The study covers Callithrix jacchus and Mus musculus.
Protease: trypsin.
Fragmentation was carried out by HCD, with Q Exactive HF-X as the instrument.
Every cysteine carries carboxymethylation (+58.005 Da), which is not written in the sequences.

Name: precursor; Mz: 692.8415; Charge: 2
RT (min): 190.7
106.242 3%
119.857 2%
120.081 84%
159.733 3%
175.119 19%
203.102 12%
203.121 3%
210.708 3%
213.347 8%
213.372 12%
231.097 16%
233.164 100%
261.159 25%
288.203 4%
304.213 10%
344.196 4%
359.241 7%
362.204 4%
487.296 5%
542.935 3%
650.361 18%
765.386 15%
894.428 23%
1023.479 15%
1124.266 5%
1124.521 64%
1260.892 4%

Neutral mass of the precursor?
1383.668 Da, obtained as 2 × (m/z − 1.00728).

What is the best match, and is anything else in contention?
- FITEEDYQALR 0.99

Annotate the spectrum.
{"Imm-F": 120.081, "y1": 175.119, "internal TE-CO": 203.102, "internal TE": 231.097, "a2": 233.164, "b2": 261.159, "y2": 288.203, "b3-H2O": 344.196, "y3": 359.241, "b3": 362.204, "y4": 487.296, "y5": 650.361, "y6": 765.386, "y7": 894.428, "y8": 1023.479, "y9": 1124.521}

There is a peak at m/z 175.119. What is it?
The annotation at m/z 175.119 is y1, which stands for the last residue (R), charge 1+.

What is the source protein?
Clathrin heavy chain 1 (Cltc, Q68FD5, Mus musculus), residues 1471 to 1481 (shared; other genes: 2).